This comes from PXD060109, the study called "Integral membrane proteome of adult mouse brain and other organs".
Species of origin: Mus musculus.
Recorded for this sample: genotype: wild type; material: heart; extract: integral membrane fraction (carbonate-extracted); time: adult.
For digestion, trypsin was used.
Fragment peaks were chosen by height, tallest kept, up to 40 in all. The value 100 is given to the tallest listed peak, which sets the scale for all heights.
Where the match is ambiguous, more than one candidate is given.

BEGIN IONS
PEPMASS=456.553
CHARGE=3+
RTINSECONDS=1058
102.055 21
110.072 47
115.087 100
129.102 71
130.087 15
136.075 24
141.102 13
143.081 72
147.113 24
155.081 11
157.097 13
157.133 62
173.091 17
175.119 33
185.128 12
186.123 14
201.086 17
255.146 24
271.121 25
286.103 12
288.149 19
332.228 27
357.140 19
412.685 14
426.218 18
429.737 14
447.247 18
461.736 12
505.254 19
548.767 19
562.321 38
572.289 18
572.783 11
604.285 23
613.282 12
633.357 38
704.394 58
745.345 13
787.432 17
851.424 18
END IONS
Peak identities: y1 +K (147.11); y2 +K[+57.0215] (332.23); y4 +TE (562.32); y5 +A (633.36); y6 +A (704.39); y7 +M[+15.9949] (851.42); y7^2 (426.22); y8^2 +A (461.74); y9^2 +S (505.25); y10^2 +S (548.77); b2 +AA (143.08); y1-H2O (129.10); y1-NH3 (130.09); y7-CH4SO (787.43); y8-CH4SO^2 (429.74); y11-H2O^2 (604.29); a2 (115.09); int AT-H2O (155.08); int AT (173.09); int AE (201.09); E immonium (102.06)
Peptide: AAESSAM[+15.9949]AATEK[+57.0215]K
Certainty: 90%
Mods: oxidation on M7 and carbamidomethylation on K12
Elemental formula: C54H94N16O23S
Theoretical neutral mass: 1366.6398 Da
Matched intensity: 62%
Source protein: NADH dehydrogenase [ubiquinone] 1 alpha subcomplex subunit 7 (Ndufa7, Q9Z1P6)
Residues: 81-93
Observed mass: 1366.637 Da
Residues whose order the peaks leave open: T10-E11